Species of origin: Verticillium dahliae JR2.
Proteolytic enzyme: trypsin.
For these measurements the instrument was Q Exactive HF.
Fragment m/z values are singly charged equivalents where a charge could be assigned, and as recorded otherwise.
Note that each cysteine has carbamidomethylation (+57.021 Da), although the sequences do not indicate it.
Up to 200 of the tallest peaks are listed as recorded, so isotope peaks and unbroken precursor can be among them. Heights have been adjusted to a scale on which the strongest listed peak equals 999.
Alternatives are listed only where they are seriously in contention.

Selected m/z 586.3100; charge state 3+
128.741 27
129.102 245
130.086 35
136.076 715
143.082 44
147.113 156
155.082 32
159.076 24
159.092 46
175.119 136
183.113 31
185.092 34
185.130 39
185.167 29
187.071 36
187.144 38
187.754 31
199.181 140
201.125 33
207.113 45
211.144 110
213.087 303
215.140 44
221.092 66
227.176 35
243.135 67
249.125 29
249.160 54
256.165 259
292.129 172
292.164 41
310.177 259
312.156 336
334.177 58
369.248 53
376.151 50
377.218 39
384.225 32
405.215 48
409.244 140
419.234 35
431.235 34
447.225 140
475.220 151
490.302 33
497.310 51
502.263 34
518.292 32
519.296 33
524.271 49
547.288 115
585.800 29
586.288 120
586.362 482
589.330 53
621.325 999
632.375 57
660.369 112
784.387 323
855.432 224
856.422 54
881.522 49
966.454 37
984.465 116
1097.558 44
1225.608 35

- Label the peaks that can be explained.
  y1 +K = 147.113, y2 +Y = 310.177, y3 +V = 409.244, y4 +D = 524.271, y5 +P = 621.325, y6 +Y = 784.387, y7 +A = 855.432, y8 +E = 984.465, y9 +L = 1097.558, y11 +GA = 1225.608, b2 +AA = 143.082, b3 +L = 256.165, b4 +I = 369.248, b6 +YG = 589.330, b7 +A = 660.369, y1-H2O = 129.102, y1-NH3 = 130.086, y2-H2O = 292.164, y8-H2O = 966.454, a7 = 632.375, PD-CO internal = 185.092, AL internal = 185.130, LI-CO internal = 199.181, PD internal = 213.087, LE-CO internal = 215.140, YG internal = 221.092, LI internal = 227.176, LE internal = 243.135, YGA internal = 292.129, PDV internal = 312.156, IYG internal = 334.177, YPD internal = 376.151, IYGA internal = 405.215, YPDV internal = 475.220, imm. Y = 136.076

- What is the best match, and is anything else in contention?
  AALIYGALEAYPDVYK
Estimated probability: 99%